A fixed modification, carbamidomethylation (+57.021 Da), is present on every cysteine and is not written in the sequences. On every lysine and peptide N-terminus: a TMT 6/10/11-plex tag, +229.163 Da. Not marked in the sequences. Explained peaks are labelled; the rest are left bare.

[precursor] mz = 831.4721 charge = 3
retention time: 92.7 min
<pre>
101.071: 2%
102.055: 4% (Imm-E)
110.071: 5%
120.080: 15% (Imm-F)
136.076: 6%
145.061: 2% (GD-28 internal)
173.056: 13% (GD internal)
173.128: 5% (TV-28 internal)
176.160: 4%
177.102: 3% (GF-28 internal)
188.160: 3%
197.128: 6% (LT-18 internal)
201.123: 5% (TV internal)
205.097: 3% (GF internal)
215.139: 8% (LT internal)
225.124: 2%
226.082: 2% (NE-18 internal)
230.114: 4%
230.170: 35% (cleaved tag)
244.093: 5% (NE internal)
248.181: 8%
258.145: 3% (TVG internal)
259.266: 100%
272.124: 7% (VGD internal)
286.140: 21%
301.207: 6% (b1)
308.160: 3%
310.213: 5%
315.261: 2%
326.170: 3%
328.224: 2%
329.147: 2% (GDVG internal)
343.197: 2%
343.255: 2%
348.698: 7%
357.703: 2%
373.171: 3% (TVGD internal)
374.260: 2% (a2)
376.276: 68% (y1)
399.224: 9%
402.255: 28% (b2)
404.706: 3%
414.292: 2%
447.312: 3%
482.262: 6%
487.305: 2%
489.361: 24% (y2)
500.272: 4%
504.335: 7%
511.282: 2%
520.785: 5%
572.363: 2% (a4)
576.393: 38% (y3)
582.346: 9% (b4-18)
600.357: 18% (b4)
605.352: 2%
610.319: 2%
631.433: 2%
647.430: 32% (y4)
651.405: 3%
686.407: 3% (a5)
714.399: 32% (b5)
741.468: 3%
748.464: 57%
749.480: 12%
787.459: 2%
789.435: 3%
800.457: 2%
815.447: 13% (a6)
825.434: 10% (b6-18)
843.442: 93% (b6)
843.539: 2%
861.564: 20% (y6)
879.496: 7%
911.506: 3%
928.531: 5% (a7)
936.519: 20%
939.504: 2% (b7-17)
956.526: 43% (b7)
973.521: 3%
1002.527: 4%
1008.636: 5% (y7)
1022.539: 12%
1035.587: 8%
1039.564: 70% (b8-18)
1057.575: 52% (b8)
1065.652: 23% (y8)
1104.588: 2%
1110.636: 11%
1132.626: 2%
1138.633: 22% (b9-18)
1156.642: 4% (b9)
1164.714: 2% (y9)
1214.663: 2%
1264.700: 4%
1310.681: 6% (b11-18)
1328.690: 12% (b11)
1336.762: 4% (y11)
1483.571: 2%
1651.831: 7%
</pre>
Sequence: ATPTNELTVGDVGFLTASIK (confident, 99%)
PTMs: only the fixed ones
Formula: C106[13C]8H188N24[15N]2O35
Precursor mass error: +0.2 ppm
Matched intensity: 66%
Cleavages seen: 16 of 19
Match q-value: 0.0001
Protein: Elongation factor 4 (lepA, P37949)
Protein positions: 254-273
Protein's organism: Bacillus subtilis
Stretches of unproven order: P3-T4, G10-D11, L15-T16

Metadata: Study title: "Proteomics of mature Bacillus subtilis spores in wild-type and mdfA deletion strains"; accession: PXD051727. Taxon: Bacillus subtilis PY79. The sample: strain: PY79; material: mature spores; extract: high pH reversed-phase peptide fraction; fraction: 5. The protease here was trypsin. The peptides were measured on Orbitrap Fusion.